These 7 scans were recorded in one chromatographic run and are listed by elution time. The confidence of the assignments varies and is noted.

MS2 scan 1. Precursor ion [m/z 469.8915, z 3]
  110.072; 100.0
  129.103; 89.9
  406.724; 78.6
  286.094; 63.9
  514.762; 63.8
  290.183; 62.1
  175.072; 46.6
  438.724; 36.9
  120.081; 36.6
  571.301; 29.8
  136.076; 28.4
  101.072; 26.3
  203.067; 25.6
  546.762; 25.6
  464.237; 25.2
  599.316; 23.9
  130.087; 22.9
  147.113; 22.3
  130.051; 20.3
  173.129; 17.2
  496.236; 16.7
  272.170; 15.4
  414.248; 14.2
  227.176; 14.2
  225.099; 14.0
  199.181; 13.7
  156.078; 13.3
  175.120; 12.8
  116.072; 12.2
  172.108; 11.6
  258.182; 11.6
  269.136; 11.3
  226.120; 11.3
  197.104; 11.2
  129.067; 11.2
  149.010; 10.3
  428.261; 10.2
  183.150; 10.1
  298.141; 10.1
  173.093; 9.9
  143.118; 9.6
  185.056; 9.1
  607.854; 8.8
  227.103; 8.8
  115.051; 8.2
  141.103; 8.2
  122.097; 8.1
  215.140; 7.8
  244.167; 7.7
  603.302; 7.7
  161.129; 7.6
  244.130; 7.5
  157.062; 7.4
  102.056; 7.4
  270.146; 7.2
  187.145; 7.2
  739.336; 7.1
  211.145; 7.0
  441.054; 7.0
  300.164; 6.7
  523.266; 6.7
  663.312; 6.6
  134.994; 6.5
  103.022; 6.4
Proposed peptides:
* DSLTDGRPM(ox)E(me)TR	45%
* DSLTDGRPM(ox)ETR(me)	30%
* DSLTDGR(me)PM(ox)ETR	10%
Same sequence; the site is what is uncertain.
Explained peaks, taking the likeliest candidate: {"y1": 175.120, "y5": 663.312, "y7^2": 438.724, "y8^2": 496.236, "y9^2": 546.762, "y10^2": 603.302, "b2": 203.067, "y5-CH4SO": 599.316, "y7-CH4SO^2": 406.724, "y8-CH4SO^2": 464.237, "y9-CH4SO^2": 514.762, "y10-CH4SO^2": 571.301, "b2-H2O": 185.056, "b3-H2O": 298.141, "a2": 175.072}

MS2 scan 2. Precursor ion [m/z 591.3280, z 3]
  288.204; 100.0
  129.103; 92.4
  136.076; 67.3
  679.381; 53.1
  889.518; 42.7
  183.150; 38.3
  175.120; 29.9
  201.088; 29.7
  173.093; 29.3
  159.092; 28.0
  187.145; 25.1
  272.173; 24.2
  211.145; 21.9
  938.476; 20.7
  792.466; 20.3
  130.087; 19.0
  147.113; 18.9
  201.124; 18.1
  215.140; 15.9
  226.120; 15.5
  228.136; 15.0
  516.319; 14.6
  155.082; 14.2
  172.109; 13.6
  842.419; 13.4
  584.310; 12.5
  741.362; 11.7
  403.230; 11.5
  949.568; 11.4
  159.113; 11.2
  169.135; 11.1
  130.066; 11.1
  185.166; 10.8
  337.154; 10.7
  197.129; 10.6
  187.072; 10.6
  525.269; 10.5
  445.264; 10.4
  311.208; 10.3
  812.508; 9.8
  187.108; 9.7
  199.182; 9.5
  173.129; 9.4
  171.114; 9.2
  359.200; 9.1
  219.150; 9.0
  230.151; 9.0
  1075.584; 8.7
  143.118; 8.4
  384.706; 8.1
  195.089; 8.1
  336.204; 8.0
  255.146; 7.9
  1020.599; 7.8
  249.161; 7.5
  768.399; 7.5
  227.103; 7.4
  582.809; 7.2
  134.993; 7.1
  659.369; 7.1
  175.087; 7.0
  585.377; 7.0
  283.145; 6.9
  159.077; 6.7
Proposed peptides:
* TKEPGAIGEPLYLDVR(me)	65%
* TKEPGAIGEPLYLD(me)VR	10%
Same sequence; the site is what is uncertain.
Explained peaks, taking the likeliest candidate: {"y2": 288.204, "y3": 403.230, "y4": 516.319, "y5": 679.381, "y6": 792.466, "y7": 889.518, "y7^2": 445.264, "y9": 1075.584, "b2": 230.151, "b6": 584.310, "y1-NH3": 172.109, "internal-PGA": 226.120, "internal-PGAIGE": 525.269, "imm Y": 136.076}

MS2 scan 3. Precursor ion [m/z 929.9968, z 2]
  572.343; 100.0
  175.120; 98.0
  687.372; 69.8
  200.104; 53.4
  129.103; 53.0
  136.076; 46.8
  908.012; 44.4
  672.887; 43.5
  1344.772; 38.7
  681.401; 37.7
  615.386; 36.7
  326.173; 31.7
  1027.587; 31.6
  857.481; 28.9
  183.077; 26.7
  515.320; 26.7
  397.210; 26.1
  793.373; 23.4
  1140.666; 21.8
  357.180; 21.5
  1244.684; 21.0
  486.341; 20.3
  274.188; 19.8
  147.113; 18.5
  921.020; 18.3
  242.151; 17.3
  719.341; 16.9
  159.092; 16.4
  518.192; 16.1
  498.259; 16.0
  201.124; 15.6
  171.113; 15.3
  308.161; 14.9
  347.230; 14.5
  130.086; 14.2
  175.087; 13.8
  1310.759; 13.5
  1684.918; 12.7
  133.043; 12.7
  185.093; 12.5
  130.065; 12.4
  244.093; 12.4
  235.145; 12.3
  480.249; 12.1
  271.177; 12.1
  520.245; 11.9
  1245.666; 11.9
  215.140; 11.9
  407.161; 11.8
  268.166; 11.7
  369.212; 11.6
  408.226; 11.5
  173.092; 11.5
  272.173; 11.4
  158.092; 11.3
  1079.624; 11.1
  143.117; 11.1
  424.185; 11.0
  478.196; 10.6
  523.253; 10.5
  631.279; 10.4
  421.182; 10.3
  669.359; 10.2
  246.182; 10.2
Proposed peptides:
* AQYDAGLIVAGIN(deam)GPATVK	90%
Intensity explained: 44%
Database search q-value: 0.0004
Explained peaks: {"y1": 147.113, "y2": 246.182, "y3": 347.230, "y5": 515.320, "y6": 572.343, "y7": 687.372, "y9": 857.481, "y11": 1027.587, "y12": 1140.666, "y14": 1310.759, "b2": 200.104, "b4": 478.196, "b7": 719.341, "y1-H2O": 129.103, "y1-NH3": 130.086, "y7-H2O": 669.359, "b2-NH3": 183.077, "internal-AGL": 242.151, "internal-DAG": 244.093, "internal-DAGL": 357.180, "internal-PATV": 369.212, "internal-QYD": 407.161, "imm Y": 136.076}

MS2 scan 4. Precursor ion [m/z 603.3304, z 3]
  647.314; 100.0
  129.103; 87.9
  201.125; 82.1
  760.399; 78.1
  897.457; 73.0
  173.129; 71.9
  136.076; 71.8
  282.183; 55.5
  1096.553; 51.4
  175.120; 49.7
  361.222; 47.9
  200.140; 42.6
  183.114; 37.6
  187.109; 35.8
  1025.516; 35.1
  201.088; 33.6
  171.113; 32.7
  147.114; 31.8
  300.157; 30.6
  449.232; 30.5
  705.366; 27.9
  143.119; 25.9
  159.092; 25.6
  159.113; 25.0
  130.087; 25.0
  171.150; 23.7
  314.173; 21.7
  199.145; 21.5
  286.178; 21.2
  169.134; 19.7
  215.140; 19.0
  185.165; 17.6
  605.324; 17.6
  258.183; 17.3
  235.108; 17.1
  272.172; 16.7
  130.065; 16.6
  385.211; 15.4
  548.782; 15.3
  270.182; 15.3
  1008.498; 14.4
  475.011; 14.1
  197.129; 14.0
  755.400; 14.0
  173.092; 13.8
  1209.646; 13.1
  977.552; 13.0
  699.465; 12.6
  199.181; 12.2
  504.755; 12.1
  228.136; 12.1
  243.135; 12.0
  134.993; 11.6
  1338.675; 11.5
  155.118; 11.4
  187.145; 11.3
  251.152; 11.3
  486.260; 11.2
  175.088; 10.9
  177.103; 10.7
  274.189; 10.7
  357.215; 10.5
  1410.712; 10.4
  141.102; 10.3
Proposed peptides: not identified

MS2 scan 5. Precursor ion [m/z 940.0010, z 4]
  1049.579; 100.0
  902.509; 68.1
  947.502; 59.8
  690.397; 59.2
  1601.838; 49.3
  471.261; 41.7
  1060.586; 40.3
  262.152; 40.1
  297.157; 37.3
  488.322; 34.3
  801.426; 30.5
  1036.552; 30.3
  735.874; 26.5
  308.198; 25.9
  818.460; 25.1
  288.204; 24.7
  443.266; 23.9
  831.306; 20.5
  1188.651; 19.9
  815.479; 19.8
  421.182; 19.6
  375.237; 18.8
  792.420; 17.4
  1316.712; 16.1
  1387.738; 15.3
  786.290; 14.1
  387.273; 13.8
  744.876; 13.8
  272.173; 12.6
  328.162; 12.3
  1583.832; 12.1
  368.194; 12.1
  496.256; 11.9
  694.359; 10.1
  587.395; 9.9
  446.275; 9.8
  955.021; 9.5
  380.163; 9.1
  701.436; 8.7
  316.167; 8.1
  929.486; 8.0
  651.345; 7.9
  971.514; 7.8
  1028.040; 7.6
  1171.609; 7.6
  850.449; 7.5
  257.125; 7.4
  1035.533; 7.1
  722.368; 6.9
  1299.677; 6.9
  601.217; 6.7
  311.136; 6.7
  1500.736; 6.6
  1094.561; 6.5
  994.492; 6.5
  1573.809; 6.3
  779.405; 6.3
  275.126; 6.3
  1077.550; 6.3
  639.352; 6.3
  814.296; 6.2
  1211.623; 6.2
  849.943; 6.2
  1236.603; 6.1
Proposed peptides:
* KGISGYSQTISHQTIPPLYPAQAQQIEQPFAISR at M+2	98%
Intensity explained: 63%
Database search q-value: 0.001
Explained peaks: {"y2": 262.152, "y3": 375.237, "y4": 446.275, "y6": 690.397, "y7": 818.460, "y8": 947.502, "y9": 1060.586, "y10": 1188.651, "y11": 1316.712, "y12": 1387.738, "b5": 443.266, "b13^2": 694.359, "b14^2": 744.876, "b15": 1601.838, "b15^2": 801.426, "b16^2": 849.943, "b18^2": 955.021, "b19^2": 1036.552, "y8-H2O": 929.486, "y10-NH3": 1171.609, "y11-NH3": 1299.677, "y17-H2O^2": 971.514, "b14-H2O^2": 735.874, "b15-H2O": 1583.832, "b15-H2O^2": 792.420, "b19-NH3^2": 1028.040, "b23-NH3^2": 1211.623, "internal-QQ": 257.125, "internal-PAQ": 297.157, "internal-IPP": 308.198, "internal-PFA": 316.167, "internal-QAQ": 328.162, "internal-PAQA": 368.194, "internal-PPLY": 471.261, "internal-PAQAQ": 496.256, "internal-PPLYPA": 639.352, "b16^2+i": 850.449}

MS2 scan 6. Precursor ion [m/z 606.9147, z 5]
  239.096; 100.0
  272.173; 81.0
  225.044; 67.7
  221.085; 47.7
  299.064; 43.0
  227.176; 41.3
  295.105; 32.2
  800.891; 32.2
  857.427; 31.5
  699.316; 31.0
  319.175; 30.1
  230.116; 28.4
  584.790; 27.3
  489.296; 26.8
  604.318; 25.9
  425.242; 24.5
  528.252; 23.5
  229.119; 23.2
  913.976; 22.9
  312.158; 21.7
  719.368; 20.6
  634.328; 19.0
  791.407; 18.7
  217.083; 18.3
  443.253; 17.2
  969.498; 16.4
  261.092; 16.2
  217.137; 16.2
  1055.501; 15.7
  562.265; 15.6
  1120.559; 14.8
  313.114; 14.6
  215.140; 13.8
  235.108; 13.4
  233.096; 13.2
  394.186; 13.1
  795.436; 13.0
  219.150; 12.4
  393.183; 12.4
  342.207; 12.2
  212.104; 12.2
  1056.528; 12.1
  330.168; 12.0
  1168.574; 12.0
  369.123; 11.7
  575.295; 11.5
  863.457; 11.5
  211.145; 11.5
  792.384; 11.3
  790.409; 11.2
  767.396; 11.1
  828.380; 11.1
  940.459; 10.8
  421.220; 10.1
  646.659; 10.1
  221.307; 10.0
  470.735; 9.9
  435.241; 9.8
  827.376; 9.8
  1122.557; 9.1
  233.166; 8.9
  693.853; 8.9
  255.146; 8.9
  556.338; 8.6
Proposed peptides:
* IIDTIMESATQLITNHQSWKDDWKR at M+1	90%
Intensity explained: 24%
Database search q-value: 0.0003
Explained peaks: {"y3": 489.296, "y4": 604.318, "y8": 1120.559, "y12^2": 800.891, "y13^2": 857.427, "y14^2": 913.976, "b2": 227.176, "b3": 342.207, "b4": 443.253, "b5": 556.338, "y12-NH3^2": 792.384, "y15-NH3^2": 969.498, "b4-H2O": 425.242, "internal-IDT-H2O": 312.158, "internal-IDT": 330.168}

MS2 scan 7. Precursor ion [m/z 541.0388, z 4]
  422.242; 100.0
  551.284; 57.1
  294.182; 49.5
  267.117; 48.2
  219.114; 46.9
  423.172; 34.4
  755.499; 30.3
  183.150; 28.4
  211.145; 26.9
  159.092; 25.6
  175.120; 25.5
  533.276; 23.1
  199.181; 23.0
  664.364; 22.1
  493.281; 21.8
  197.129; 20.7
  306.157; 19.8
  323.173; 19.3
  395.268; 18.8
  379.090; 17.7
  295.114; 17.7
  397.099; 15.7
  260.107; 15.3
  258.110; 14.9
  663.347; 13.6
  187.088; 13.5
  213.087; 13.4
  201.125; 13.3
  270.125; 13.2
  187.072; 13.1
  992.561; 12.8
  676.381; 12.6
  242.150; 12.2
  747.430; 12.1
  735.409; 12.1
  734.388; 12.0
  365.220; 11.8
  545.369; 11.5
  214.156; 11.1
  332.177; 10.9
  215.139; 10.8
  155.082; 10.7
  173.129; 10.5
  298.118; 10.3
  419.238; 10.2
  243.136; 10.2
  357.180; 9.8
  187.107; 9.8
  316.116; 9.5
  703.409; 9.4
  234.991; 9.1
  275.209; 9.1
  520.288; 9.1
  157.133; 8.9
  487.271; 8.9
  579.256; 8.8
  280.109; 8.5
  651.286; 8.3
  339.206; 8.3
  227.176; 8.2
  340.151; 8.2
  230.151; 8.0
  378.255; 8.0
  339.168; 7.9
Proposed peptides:
* YMQIDVPAHITVGALEGAFK at M+1	99%
Intensity explained: 41%
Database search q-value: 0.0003
Explained peaks: {"y2": 294.182, "y3": 365.220, "y4": 422.242, "y5": 551.284, "y6": 664.364, "y7": 735.409, "y10": 992.561, "b2": 295.114, "b3": 423.172, "b5": 651.286, "y5-H2O": 533.276, "a2": 267.117, "internal-GAL": 242.150, "internal-EGA": 258.110, "internal-PAH": 306.157, "internal-QID": 357.180, "internal-PAHIT": 520.288}

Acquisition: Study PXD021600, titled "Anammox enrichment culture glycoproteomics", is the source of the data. The study covers Candidatus Kuenenia stuttgartensis and Candidatus Brocadia sapporoensis. The study characterises the surface-layer protein glycosylation of anammox bacteria, mainly Ca. Kuenenia stuttgartiensis, using a new untargeted glycoproteomics approach that bins glycan masses from high-resolution shotgun proteomics data. Enrichment culture biomass and a gel-isolated putative surface-layer protein of Ca. Brocadia sapporoensis were analysed. Recorded for this sample: material: enrichment culture biomass. Digestion was done with trypsin. The spectra come from Q Exactive, and fragmentation was by HCD.